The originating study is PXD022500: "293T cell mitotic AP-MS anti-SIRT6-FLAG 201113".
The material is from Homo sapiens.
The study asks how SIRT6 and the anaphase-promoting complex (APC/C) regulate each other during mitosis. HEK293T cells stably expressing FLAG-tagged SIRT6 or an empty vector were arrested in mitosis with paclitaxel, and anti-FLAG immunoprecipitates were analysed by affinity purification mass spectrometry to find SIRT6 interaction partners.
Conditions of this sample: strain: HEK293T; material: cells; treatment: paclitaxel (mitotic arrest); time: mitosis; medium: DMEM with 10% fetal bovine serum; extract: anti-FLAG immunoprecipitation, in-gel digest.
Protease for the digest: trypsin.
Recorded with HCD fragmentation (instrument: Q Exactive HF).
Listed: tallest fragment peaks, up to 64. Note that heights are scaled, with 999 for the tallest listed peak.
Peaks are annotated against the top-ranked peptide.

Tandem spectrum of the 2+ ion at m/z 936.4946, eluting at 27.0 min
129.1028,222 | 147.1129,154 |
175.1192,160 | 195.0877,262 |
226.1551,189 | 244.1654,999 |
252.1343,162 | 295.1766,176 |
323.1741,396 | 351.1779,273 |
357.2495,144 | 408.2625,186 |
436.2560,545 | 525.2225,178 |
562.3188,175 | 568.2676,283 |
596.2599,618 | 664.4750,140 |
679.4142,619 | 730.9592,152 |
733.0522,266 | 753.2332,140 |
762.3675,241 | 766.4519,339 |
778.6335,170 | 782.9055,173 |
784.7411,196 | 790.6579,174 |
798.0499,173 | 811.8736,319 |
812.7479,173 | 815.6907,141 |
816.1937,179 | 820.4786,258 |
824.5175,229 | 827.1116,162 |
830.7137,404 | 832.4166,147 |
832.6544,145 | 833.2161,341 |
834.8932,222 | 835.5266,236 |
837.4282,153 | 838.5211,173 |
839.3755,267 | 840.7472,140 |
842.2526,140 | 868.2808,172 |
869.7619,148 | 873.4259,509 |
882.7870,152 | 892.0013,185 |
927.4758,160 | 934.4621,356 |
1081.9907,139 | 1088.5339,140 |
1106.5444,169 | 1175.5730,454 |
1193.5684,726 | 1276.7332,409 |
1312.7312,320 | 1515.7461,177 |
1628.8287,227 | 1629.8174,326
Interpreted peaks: 147.1129: y1 +K, 244.1654: y2 +P, 357.2495: y3 +I, 679.4142: y7, 766.4519: y8 +S, 1276.7332: y14, 195.0877: b2 +HG, 351.1779: b4 +GV, 525.2225: b5 +C[+71.0371], 596.2599: b6 +A, 934.4621: b10, 1106.5444: b12 +AT, 1193.5684: b13 +S, 1515.7461: b17, 1628.8287: b18 +I, 129.1028: y1-H2O, 226.1551: y2-H2O, 1088.5339: b12-H2O, 1175.5730: b13-H2O, 568.2676: a6, 927.4758: p-H2O 2+, 252.1343: internal PPG, 323.1741: internal PPGA, 436.2560: internal PPGAI
First choice: HGGVC[+71.0371]APAAVATSPPGAIPK
Chance of being right: 90%
Calculated mass: 1870.9724 Da | Intensity explained: 50% | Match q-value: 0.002 | Taxon: Homo sapiens | Precursor neutral mass: 1870.975 Da | Residues the ladder does not order: H1-G2, G3-V4, P7-V10, A11-T12, P14-A17